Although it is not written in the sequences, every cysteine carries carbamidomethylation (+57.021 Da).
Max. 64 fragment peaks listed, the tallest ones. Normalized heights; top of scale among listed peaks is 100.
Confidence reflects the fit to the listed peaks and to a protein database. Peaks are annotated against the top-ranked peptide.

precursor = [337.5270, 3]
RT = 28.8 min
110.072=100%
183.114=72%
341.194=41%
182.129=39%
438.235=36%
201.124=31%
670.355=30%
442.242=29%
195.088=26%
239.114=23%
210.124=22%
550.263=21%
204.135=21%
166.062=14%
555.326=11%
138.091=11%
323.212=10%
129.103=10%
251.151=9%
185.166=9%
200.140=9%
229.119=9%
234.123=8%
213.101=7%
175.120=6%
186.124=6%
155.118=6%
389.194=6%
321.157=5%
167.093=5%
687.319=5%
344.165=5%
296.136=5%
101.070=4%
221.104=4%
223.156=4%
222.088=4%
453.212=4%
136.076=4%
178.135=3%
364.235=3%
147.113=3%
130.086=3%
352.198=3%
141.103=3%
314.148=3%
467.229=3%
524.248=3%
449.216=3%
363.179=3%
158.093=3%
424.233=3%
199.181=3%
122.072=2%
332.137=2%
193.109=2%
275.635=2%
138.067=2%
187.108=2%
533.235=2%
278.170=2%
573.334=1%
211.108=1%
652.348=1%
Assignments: 147.113 y1 | 204.135 y2 | 341.194 y3 | 442.242 y4 | 555.326 y5 | 278.170 y5 2+ | 670.355 y6 | 129.103 y1-H2O | 130.086 y1-NH3 | 186.124 y2-H2O | 187.108 y2-NH3 | 424.233 y4-H2O | 652.348 y6-H2O | 210.124 b2-H2O | 211.108 b2-NH3 | 323.212 b3-H2O | 438.235 b4-H2O | 101.070 a1 | 200.140 a2 | 167.093 int(HG-CO) | 195.088 int(HG) | 201.124 int(LD-CO) | 221.104 int(TH-H2O) | 229.119 int(LD) | 239.114 int(TH) | 296.136 int(THG) | 352.198 int(LTH) | 467.229 int(DLTH) | 110.072 immonium H
Assignment: QVLDLTHGK
Confidence: 99%
Other possibilities: none
Modified residues: none | Mass error: +3.5 ppm | Matched intensity: 62% | Observed mass: 1009.559 Da | Residues the ladder does not order: Q1-L3

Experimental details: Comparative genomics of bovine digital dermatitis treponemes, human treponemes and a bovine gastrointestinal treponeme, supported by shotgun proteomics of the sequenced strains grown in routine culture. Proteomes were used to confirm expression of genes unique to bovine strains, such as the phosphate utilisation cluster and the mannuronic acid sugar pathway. Recorded for this sample: organism: Treponema sp. T19; material: cell pellet. The proteins underwent trypsin digestion. Tandem mass spectra were obtained on Q Exactive.